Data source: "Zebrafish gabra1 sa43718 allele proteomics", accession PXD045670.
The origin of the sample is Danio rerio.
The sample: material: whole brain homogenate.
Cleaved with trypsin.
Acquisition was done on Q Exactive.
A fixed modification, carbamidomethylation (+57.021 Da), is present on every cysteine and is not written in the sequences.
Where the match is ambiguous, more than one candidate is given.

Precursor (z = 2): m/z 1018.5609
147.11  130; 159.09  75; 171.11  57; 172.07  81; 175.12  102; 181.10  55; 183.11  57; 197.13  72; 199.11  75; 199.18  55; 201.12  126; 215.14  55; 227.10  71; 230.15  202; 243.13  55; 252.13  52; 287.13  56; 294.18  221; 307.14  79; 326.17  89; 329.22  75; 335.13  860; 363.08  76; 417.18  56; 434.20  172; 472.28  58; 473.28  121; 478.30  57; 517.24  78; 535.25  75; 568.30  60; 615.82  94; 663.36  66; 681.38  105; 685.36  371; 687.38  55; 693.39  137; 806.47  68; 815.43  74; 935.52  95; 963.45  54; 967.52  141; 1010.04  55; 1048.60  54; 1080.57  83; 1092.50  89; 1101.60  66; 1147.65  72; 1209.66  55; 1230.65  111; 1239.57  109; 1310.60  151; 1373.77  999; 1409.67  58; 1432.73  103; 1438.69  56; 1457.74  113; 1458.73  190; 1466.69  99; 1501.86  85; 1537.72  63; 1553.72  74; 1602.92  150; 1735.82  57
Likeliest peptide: NGYVTKPEVIELSQAIFK (confidence 0.99)
PTMs: none; Theoretical neutral mass: 2035.0990 Da; From protein: Recoverin 3 (rcvrn3, Q1LUD3); Position in protein: 114-131; Protein's organism: Danio rerio; Measured neutral mass: 2035.107 Da; Order not shown by the fragments: N1-G2, P7-E8, S13-Q14
Matched peaks:
- y1, 147.11
- b2, 172.07
- internal VT-H2O, 183.11
- internal PE-CO, 199.11
- internal VT, 201.12
- internal IE-CO, 215.14
- internal PE, 227.10
- internal TK, 230.15
- internal IE, 243.13
- internal SQA, 287.13
- y2, 294.18
- a3, 307.14
- internal PEV, 326.17
- internal VTK, 329.22
- b3, 335.13
- b4-NH3, 417.18
- b4, 434.20
- y4, 478.30
- b5-H2O, 517.24
- b5, 535.25
- internal PEVIE, 568.30
- b11(2+), 615.82
- internal PEVIEL, 681.38
- y12(2+), 687.38
- y6, 693.39
- y7, 806.47
- b15(2+), 815.43
- y8, 935.52
- prec-NH3(2+), 1010.04
- y9, 1048.60
- b10, 1101.60
- y10, 1147.65
- b11, 1230.65
- y12, 1373.77
- y13, 1501.86
- y14, 1602.92